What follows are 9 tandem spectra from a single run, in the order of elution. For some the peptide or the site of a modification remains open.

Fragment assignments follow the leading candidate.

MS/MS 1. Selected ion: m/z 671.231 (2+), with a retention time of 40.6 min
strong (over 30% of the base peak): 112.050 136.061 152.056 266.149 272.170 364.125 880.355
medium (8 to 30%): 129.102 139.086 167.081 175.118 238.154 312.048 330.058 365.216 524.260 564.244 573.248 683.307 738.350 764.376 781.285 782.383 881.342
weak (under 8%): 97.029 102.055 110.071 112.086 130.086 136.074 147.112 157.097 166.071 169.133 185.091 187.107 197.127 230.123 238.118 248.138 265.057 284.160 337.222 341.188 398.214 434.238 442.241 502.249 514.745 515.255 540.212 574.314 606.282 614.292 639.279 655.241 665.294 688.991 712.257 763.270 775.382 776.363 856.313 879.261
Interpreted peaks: 112.086 is imm R-NH3, 167.081 is b2-H3PO4, 169.133 is internal-PV-CO, 175.118 is y1, 197.127 is internal-PV, 265.057 is b2, 266.149 is b3-H3PO4, 272.170 is y2, 341.188 is y3-H3PO4, 364.125 is b3, 365.216 is b4-H3PO4, 442.241 is y4-H3PO4, 540.212 is y4, 614.292 is y6-H3PO4, 655.241 is y5, 712.257 is y6, 781.285 is y7-H3PO4, 879.261 is y7, 880.355 is y8-H3PO4
Leading candidate: S(ph)PVVS(ph)GDTS(ph)PR
Chance of being right: 95%
Alternatives: nothing close
Formula: C45H79N14O27P3

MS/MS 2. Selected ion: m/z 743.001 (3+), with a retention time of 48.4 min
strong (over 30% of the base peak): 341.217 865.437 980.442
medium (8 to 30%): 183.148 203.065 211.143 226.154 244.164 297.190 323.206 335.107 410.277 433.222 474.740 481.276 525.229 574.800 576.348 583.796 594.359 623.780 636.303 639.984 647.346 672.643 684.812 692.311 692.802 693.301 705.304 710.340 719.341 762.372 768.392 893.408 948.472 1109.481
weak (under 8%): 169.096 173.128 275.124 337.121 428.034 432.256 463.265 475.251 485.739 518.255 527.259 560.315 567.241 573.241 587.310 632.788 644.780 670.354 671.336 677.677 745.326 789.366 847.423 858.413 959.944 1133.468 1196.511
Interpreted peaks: 169.096 is internal-PA, 183.148 is a2, 211.143 is b2, 226.154 is y2-H2O, 244.164 is y2, 297.190 is internal-PAK, 323.206 is y3-H2O, 341.217 is y3, 410.277 is b4, 433.222 is y9^2+, 474.740 is y10-H3PO4^2+, 525.229 is internal-PPGSGE, 587.310 is y12-H3PO4^2+, 594.359 is b6-H3PO4, 632.788 is b11-H3PO4^2+, 636.303 is y12^2+, 671.336 is y7, 705.304 is y19^3+, 710.340 is p-H3PO4^3+, 719.341 is y14-H3PO4^2+, 768.392 is y8, 847.423 is y9-H2O, 858.413 is b8-H3PO4, 865.437 is y9, 948.472 is y10-H3PO4
Leading candidate: IPAKTT(ph)PS(ph)PKT(ph)PPGSGEPPK
Chance of being right: 70%
Alternatives: IPAKT(ph)TPS(ph)PKT(ph)PPGSGEPPK (25%)
Same sequence; the site is what is uncertain.

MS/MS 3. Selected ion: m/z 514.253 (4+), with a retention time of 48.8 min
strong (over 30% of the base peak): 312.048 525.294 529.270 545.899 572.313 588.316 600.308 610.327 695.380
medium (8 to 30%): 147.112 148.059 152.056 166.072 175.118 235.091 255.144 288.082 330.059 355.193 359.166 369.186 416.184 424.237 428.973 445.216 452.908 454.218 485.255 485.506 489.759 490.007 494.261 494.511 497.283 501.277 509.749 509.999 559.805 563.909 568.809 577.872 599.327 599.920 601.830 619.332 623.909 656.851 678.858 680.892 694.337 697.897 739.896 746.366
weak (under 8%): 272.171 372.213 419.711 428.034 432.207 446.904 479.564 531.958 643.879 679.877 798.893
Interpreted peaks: 175.118 is y1, 255.144 is y2-NH3, 272.171 is y2, 359.166 is b3, 369.186 is b7^2+, 416.184 is b4, 454.218 is b9-H3PO4^2+, 489.759 is p-H3PO4^4+, 490.007 is p-H3PO4^4+ iso1, 497.283 is y4, 501.277 is a5, 509.749 is p-H2O^4+, 509.999 is p-NH3^4+, 525.294 is y9^2+, 529.270 is b5, 559.805 is y10-H2O^2+, 568.809 is y10^2+, 572.313 is a6, 600.308 is b6, 610.327 is y11-H3PO4^2+, 678.858 is y12-H3PO4^2+, 695.380 is y6
Leading candidate: RSN(deam)GLAHT(ph)SPTRPTPQPR
Chance of being right: 90%
Alternatives: nothing close
Formula: C82H137N30O30P
Protein's organism: Rattus norvegicus

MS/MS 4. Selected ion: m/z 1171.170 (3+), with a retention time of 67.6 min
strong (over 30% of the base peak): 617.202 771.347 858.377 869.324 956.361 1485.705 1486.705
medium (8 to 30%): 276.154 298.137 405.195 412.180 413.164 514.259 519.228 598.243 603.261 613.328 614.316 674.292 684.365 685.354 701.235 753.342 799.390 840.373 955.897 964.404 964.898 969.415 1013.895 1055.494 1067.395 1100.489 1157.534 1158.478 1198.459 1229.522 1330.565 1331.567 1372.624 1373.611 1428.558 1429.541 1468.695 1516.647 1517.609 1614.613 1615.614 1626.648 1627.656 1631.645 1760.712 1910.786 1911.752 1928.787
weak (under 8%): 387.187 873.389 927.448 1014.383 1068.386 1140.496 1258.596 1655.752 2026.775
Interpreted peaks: 276.154 is y2, 298.137 is internal-PAE, 387.187 is y3-H2O, 405.195 is y3, 413.164 is internal-PAEN(deam), 514.259 is b5, 603.261 is y5-H3PO4, 613.328 is b6, 674.292 is y6-H3PO4, 684.365 is b7, 701.235 is y5, 771.347 is y7-H3PO4, 799.390 is b8, 858.377 is y8-H3PO4, 869.324 is y7, 927.448 is b9, 956.361 is y8, 964.898 is y18-H3PO4^2+, 1013.895 is y18^2+, 1055.494 is b10, 1067.395 is y9-NH3, 1100.489 is y10-H3PO4, 1198.459 is y10, 1229.522 is y11-H3PO4, 1330.565 is y12-H3PO4, 1331.567 is y12-H3PO4 iso1, 1372.624 is b13, 1428.558 is y12, 1468.695 is b14-NH3, 1485.705 is b14, 1486.705 is b14 iso1, 1516.647 is y14-H3PO4, 1614.613 is y14, 1615.614 is y14 iso1, 1631.645 is y15-H3PO4, 1760.712 is y16-H3PO4, 1928.787 is y18-H3PO4, 2026.775 is y18
Leading candidate: GKQAEVADQQTTDLPAEN(deam)GETENQSPAS(ph)EEEK
Chance of being right: 90%
Alternatives: nothing close
Formula: C138H220N39O66P
Protein's organism: Rattus norvegicus

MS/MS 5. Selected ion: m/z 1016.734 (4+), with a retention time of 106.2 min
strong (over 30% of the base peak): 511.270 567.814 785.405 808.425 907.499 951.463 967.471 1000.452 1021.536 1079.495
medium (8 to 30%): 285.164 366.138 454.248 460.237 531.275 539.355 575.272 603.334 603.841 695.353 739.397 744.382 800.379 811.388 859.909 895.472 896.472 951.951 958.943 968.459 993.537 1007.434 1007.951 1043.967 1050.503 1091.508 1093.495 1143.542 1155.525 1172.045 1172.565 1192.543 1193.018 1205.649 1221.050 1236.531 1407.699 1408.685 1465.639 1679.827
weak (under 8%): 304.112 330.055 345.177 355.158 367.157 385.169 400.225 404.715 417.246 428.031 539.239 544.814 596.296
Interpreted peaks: 285.164 is b2, 304.112 is internal-SDT, 355.158 is internal-GPEA, 385.169 is internal-PEAS, 404.715 is b7^2+, 454.248 is b8^2+, 511.270 is b9^2+, 567.814 is b10^2+, 575.272 is y5, 603.334 is b11^2+, 603.841 is b11^2+ iso1, 695.353 is b6, 785.405 is y7, 808.425 is b7, 907.499 is b8, 951.463 is y17-H3PO4^2+, 993.537 is a9, 1000.452 is y17^2+, 1021.536 is b9, 1043.967 is y18^2+, 1079.495 is y19^2+, 1093.495 is b30^3+, 1143.542 is y21-H3PO4^2+, 1172.045 is y22-H3PO4^2+, 1192.543 is y21^2+, 1205.649 is b11, 1221.050 is y22^2+, 1407.699 is b13, 1679.827 is b16
Leading candidate: QRPPESLVNLASDTNGPEASPSPC(cam)RPQPQS(ph)PLGNQEK at M+1
Chance of being right: 80%
Alternatives: QRPPESLVNLASDTNGPEASPS(ph)PC(cam)RPQPQSPLGNQEK at M+1 (5%)
Same sequence; the site is what is uncertain.

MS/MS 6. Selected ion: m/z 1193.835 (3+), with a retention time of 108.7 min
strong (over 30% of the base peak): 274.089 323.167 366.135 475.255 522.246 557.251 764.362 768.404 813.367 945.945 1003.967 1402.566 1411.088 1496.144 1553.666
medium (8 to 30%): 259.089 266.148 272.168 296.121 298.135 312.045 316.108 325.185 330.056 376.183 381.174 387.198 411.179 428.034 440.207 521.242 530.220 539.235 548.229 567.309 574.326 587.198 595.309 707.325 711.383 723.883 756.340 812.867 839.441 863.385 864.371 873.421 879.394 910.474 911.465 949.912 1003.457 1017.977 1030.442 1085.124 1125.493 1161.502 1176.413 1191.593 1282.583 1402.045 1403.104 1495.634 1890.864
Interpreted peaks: 316.108 is internal-GEE, 376.183 is b3, 440.207 is y9^2+, 522.246 is y6, 530.220 is b5-NH3, 557.251 is internal-PSKDE, 723.883 is y14^2+, 764.362 is y8, 879.394 is y9, 945.945 is y18^2+, 1003.457 is y19^2+, 1003.967 is y19^2+ iso1, 1125.493 is y21^2+, 1191.593 is y12, 1402.566 is y25^2+, 1411.088 is y26-H3PO4^2+, 1496.144 is y28-H3PO4^2+, 1890.864 is y18
Leading candidate: DLFNGLDS(ph)EEEEN(deam)DGEEEVRPSKDEIGSSSGK at M+1
Chance of being right: 45%
Alternatives: DLFN(deam)GLDS(ph)EEEENDGEEEVRPSKDEIGSSSGK at M+1 (40%)
Protein's organism: Rattus norvegicus

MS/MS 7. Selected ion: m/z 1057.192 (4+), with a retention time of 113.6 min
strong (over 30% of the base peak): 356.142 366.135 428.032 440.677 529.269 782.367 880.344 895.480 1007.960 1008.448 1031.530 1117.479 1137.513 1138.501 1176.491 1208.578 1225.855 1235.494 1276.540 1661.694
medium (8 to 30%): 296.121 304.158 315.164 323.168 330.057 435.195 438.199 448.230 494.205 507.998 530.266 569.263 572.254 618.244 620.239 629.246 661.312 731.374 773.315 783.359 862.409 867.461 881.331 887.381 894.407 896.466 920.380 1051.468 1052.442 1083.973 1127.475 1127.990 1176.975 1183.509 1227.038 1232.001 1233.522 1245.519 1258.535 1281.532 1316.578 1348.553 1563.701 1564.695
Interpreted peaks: 304.158 is y2, 356.142 is internal-PEE, 435.195 is internal-PAHE, 440.677 is y7^2+, 529.269 is y4, 569.263 is y10-H3PO4^2+, 618.244 is y10^2+, 782.367 is y7-H3PO4, 880.344 is y7, 1052.442 is p-H2O^4+, 1083.973 is y19-H3PO4^2+, 1127.475 is y20-H3PO4^2+, 1137.513 is y10-H3PO4, 1176.491 is y20^2+, 1227.038 is y22-H3PO4^2+, 1232.001 is y21-NH3^2+, 1233.522 is b24-H3PO4^2+, 1235.494 is y10, 1348.553 is y11, 1563.701 is y14-H3PO4, 1564.695 is y14-H3PO4 iso1, 1661.694 is y14
Leading candidate: ASQPS(ph)PPAHEAGYSTLAQSYTSDHPSELPEEPSS(ph)PQER at M+1
Chance of being right: 35%
Alternatives: ASQPS(ph)PPAHEAGYSTLAQSYTSDHPSELPEEPS(ph)SPQER at M+1 (5%); AS(ph)QPSPPAHEAGYSTLAQSYTSDHPSELPEEPSS(ph)PQER at M+1 (5%); ASQPSPPAHEAGYS(ph)TLAQSYTSDHPSELPEEPSS(ph)PQER at M+1 (5%)
Same sequence; the site is what is uncertain.

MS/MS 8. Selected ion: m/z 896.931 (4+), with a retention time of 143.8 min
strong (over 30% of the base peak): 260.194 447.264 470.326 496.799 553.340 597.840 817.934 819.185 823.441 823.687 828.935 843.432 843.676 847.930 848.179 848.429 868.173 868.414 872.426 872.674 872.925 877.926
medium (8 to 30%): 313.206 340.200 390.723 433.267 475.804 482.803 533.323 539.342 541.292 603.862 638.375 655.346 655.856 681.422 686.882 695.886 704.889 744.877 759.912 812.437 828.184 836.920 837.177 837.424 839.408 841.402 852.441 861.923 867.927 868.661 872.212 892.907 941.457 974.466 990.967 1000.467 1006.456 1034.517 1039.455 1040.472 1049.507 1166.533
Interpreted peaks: 260.194 is y2, 313.206 is b2, 340.200 is b6^2+, 390.723 is b7^2+, 447.264 is b8^2+, 470.326 is y4, 475.804 is y8^2+, 496.799 is b9^2+, 533.323 is y9^2+, 553.340 is b10^2+, 597.840 is y10^2+, 603.862 is b11^2+, 638.375 is b12-H3PO4^2+, 655.346 is y11^2+, 681.422 is y6, 695.886 is b13-H3PO4^2+, 704.889 is y12^2+, 744.877 is b13^2+, 759.912 is b14-H3PO4^2+, 817.934 is y14^2+, 852.441 is y15-H3PO4^2+, 872.426 is p-H3PO4^4+, 872.674 is p-H3PO4^4+ iso1, 872.925 is p-H3PO4^4+ iso2, 892.907 is y15-NH3^2+
Leading candidate: RRPTPATLVLTS(ph)DQS(ph)S(ph)PEVDEDRIPNPLLK
Chance of being right: 90%
Alternatives: RRPTPATLVLT(ph)SDQS(ph)S(ph)PEVDEDRIPNPLLK (10%)
Same sequence; the site is what is uncertain.
Formula: C144H245N42O58P3
Protein's organism: Rattus norvegicus

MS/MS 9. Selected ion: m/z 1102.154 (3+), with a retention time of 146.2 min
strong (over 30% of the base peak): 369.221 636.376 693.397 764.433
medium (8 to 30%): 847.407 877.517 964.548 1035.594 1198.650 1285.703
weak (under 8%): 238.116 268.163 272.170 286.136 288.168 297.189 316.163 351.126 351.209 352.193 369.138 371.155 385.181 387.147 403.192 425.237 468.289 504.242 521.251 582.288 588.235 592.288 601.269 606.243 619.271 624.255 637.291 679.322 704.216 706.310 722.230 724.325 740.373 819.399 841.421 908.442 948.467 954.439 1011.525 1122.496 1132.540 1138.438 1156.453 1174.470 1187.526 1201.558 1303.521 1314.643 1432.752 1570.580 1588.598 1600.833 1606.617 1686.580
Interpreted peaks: 268.163 is internal-PAV, 272.170 is y2, 316.163 is internal-PAF, 351.209 is y3-H2O, 352.193 is y3-NH3, 369.221 is y3, 387.147 is b4-H3PO4, 403.192 is internal-PAFS, 468.289 is y4, 636.376 is y6, 637.291 is internal-PAFSYA, 693.397 is y7, 722.230 is b7-H3PO4, 764.433 is y8, 877.517 is y9, 964.548 is y10, 1035.594 is y11, 1174.470 is b11-H3PO4, 1198.650 is y12, 1432.752 is y14, 1600.833 is y16, 1686.580 is b15-NH3
Leading candidate: ETSS(ph)PAS(ph)PQNLQSDTPAFSYASLAGPAVPPR at M+1
Chance of being right: 40%
Alternatives: ETSS(ph)PASPQNLQSDT(ph)PAFSYASLAGPAVPPR at M+1 (15%); ETS(ph)SPAS(ph)PQNLQSDTPAFSYASLAGPAVPPR at M+1 (10%); ET(ph)SSPAS(ph)PQNLQSDTPAFSYASLAGPAVPPR at M+1 (5%)
Same sequence; the site is what is uncertain.

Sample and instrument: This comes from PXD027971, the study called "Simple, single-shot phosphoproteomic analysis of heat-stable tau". The study covers Macaca mulatta and Rattus norvegicus. Proteolysis was carried out with trypsin. Measured on Q Exactive.